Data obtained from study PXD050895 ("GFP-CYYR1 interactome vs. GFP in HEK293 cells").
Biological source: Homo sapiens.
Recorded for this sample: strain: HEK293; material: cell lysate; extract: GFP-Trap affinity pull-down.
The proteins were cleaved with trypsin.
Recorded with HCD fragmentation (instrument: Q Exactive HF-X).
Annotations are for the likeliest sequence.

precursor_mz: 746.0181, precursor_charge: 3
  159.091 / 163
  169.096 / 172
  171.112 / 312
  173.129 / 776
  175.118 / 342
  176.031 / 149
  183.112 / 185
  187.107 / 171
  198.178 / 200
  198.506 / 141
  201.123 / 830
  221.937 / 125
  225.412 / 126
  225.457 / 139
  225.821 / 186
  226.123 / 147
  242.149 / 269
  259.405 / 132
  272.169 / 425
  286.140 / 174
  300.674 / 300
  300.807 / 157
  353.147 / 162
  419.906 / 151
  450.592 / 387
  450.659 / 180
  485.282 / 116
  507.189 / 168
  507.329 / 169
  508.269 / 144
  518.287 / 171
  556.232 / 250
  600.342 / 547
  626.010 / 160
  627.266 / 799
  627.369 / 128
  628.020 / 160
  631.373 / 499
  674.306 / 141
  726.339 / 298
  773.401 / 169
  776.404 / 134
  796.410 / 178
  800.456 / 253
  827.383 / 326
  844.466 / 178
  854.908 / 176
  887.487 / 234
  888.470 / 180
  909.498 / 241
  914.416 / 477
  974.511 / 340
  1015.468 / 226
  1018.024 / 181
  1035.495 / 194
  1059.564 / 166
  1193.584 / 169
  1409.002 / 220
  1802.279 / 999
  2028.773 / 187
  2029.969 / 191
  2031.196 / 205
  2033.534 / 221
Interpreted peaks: {"y1": 175.118, "y4": 556.232, "y5": 627.266, "y6": 726.339, "y7": 827.383, "y8": 914.416, "y9": 1015.468, "b2": 171.112}
Candidates, best first:
  VAIQTMEVSDFTSTVACFMR - 90%
Molecular formula: C96H154N24O31S3 | Calculated monoisotopic mass: 2235.0374 Da | Precursor mass error: -2.2 ppm | Cleavages seen: 8 of 19 | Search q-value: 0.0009 | Protein: Ubiquitin carboxyl-terminal hydrolase 24 (USP24, Q9UPU5) | Location: 1317-1336 | Protein's organism: Homo sapiens